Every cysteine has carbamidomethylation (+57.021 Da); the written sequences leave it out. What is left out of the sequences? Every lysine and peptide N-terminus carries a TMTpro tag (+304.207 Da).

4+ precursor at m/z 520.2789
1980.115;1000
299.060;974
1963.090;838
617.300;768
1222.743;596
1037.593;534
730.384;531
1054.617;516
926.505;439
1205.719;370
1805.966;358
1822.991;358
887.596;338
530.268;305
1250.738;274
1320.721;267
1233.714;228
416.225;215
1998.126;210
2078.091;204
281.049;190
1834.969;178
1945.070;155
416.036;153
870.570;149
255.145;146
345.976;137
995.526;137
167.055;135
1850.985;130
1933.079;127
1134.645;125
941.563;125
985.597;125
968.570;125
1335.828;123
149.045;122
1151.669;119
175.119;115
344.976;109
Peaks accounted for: y1 175.119, y4 416.225, y5 530.268, y6 617.300, y7 730.384, y9 926.505, b4 870.570, b5 985.597, y2-NH3 255.145, y10-H3PO4 995.526, b5-NH3 968.570, b6-H3PO4 1054.617, b7-H3PO4 1151.669, b8-H3PO4 1250.738, prec 2078.091
Ranked matches:
1. RRPRDS[Phospho]PVLSNSGPR - secure, 99%
Modifications: phosphorylation on S6; Elemental formula: C77[13C]7H146N29[15N]2O28P; Matched intensity: 35%; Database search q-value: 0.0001; Residues the ladder does not order: R1-R4, P7-V8, S12-P14

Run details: Origin (species): Mus musculus. The proteins underwent trypsin digestion. Instrument of acquisition: Orbitrap Fusion Lumos.